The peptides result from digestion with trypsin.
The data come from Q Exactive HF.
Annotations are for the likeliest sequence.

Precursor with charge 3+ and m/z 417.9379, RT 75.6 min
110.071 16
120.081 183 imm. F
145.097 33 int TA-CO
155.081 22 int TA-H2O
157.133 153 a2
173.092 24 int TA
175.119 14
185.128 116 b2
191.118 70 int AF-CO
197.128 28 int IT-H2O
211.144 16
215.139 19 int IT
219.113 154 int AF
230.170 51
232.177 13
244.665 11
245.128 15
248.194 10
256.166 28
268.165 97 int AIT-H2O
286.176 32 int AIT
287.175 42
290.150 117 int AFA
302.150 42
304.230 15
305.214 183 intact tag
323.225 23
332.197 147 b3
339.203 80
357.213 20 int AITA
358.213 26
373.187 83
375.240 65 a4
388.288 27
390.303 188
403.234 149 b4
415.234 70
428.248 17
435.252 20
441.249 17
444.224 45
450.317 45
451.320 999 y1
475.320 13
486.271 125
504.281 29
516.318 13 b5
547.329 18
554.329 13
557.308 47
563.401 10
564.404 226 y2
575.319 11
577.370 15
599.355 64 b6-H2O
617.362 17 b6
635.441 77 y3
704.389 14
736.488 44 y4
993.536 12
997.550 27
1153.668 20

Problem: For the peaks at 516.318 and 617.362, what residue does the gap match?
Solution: Here the gap is 101.044, a match for threonine (T) with its residue mass of 101.048.

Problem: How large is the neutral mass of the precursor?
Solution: Take the m/z, subtract 1.00728, multiply what remains by 3, and you get 1250.792 Da.

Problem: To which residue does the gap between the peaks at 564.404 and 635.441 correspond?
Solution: The two peaks differ by 71.037; this matches alanine (A), residue mass 71.037.

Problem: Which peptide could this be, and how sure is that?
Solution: IAFAITAIK[TMTpro] (confidence 99%)

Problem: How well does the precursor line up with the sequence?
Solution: Calculated m/z 417.9380 implies an error of -0.3 ppm.